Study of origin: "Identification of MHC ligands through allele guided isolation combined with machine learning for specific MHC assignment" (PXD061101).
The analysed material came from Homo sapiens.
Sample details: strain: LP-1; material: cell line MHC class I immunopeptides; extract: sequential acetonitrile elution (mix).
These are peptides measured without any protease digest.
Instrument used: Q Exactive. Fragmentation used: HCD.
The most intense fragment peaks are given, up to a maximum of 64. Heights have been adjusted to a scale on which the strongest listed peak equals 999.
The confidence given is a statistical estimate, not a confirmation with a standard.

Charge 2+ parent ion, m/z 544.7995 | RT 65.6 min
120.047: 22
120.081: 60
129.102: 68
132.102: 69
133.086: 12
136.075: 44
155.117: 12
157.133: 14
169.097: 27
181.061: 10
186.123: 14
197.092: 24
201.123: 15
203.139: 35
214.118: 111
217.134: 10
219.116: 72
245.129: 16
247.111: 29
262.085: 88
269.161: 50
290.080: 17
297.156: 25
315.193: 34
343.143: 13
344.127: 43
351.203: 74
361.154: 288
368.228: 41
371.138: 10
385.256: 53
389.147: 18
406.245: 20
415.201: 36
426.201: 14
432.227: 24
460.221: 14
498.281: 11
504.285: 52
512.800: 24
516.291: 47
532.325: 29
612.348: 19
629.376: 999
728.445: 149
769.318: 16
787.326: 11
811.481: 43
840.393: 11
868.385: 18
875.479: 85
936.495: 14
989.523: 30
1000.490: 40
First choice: VNM(+15.99)VPFPRL [secure]
Mods: oxidation on M3 | Formula: C50H81N13O12S | Calculated mass: 1087.5848 Da | Precursor mass error: -0.4 ppm | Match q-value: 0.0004
Identified fragments: [(629.376, "y_5"), (361.154, "b_3"), (728.445, "y_6"), (214.118, "b_2"), (262.085, "int. NM(+15.99)"), (875.479, "y_7"), (219.116, "int. M(+15.99)V-CO"), (132.102, "y_1"), (120.081, "Imm-F"), (385.256, "y_3"), (811.481, "y_7-CH4SO"), (344.127, "b_3-NH3"), (368.228, "y_3-NH3"), (315.193, "y_5++"), (989.523, "y_8"), (247.111, "int. M(+15.99)V"), (532.325, "y_4"), (297.156, "b_3-CH4SO"), (197.092, "b_2-NH3"), (512.800, "prec-CH4SO++"), (432.227, "a_4"), (612.348, "y_5-NH3"), (245.129, "int. PF"), (186.123, "a_2"), (460.221, "b_4"), (343.143, "b_3-H2O"), (498.281, "int. PFPR"), (217.134, "int. PF-CO")]